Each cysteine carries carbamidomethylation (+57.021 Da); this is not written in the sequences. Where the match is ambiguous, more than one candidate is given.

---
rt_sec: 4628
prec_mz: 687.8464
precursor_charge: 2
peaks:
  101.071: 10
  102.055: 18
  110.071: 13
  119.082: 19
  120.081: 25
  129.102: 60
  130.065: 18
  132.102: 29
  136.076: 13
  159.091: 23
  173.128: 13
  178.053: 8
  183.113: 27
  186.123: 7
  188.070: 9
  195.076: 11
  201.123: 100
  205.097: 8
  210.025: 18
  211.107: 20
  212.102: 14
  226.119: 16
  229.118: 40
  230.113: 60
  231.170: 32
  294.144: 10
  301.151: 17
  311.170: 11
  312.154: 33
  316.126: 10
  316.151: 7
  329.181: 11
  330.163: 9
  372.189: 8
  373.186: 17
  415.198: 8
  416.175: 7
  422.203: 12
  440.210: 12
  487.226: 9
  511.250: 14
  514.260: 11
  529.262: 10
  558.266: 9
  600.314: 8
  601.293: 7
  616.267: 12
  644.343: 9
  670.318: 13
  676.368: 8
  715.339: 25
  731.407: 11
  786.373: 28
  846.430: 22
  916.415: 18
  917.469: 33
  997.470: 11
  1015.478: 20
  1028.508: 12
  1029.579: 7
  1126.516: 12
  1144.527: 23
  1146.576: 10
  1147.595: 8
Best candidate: EVTQAN(+0.98)GKWEVL
Probability: 0.99
PTMs: deamidation on N6 | Elemental formula: C61H95N15O21 | Mass error: -3.2 ppm | Explained intensity: 59% | Source protein: Syntaxin-binding protein 1 (STXBP1, P61764) | Organism: Homo sapiens
Marked peaks: Imm-Q at 101.071 | a1 at 102.055 | y1 at 132.102 | Imm-W at 159.091 | internal GK at 186.123 | a2 at 201.123 | b2-H2O at 211.107 | internal TQ-H2O at 212.102 | b2 at 229.118 | internal TQ at 230.113 | y2 at 231.170 | internal TQA at 301.151 | internal VTQ-H2O at 311.170 | b3-H2O at 312.154 | internal VTQ at 329.181 | b3 at 330.163 | internal AN(+0.98)GK at 372.189 | internal WEV at 415.198 | internal TQAN(+0.98) at 416.175 | b4-H2O at 440.210 | internal N(+0.98)GKW at 487.226 | b5-H2O at 511.250 | y9-H2O²⁺ at 514.260 | b5 at 529.262 | y6 at 731.407 | y7 at 846.430 | y8 at 917.469 | b9-H2O at 997.470 | b9 at 1015.478 | y9-NH3 at 1028.508 | b10-H2O at 1126.516 | b10 at 1144.527 | y10 at 1146.576

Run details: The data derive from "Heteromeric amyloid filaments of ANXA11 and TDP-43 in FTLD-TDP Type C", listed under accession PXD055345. The material is from Homo sapiens. Sample details: material: prefrontal cortex, sarkosyl-insoluble filament extract; clinical group: FTLD-TDP type C; extract: sarkosyl-insoluble, chymotrypsin digest; fraction: 4. Peptides were generated by digestion with chymotrypsin. Instrument = Q Exactive Plus; fragmentation = HCD.